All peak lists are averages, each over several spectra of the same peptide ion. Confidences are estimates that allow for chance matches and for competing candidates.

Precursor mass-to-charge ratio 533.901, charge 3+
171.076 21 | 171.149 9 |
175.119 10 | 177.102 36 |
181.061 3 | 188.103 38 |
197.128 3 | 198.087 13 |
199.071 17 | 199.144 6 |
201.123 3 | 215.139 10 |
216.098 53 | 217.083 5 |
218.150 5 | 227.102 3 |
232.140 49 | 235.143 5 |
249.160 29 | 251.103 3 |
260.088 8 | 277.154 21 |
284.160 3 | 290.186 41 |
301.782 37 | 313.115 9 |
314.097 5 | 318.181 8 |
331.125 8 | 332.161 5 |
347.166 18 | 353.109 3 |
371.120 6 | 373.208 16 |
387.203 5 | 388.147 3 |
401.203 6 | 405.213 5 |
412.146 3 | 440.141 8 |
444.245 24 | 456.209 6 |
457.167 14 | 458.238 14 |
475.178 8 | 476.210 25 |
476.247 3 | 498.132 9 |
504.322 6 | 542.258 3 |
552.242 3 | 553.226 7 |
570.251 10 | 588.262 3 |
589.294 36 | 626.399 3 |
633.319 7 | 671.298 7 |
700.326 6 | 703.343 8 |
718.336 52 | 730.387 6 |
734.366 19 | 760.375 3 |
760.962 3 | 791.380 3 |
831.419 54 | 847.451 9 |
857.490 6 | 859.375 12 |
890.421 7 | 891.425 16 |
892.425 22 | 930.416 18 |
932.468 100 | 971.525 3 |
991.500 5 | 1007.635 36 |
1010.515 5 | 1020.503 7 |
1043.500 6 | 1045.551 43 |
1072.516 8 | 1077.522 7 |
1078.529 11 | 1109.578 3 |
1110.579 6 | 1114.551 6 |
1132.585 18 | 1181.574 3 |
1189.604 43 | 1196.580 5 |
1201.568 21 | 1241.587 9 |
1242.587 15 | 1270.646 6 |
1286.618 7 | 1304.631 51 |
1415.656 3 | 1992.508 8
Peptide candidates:
1. NTDGSLT[Phospho]LELEDGR (uncertain)
2. NTDGS[Phospho]LTLELEDGR (uncertain)
Same sequence; the site is what is uncertain.
Organism: Escherichia coli
Fragment matches (top candidate):
175.12	y1
188.10	a2
198.09	b2-H2O
199.07	b2-NH3
216.10	b2
232.14	y2
260.09	DGS internal
313.12	b3-H2O
314.10	b3-NH3
331.13	b3
347.17	y3
371.12	b4-NH3
388.15	b4
457.17	b5-H2O
475.18	b5
476.21	y4
570.25	b6-H2O
588.26	b6
589.29	y5
671.30	b7-H3PO4
700.33	y6-H2O
718.34	y6
831.42	y7
1286.62	y12-H3PO4

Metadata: The sample is from Escherichia coli. Ion dissociation was performed by HCD.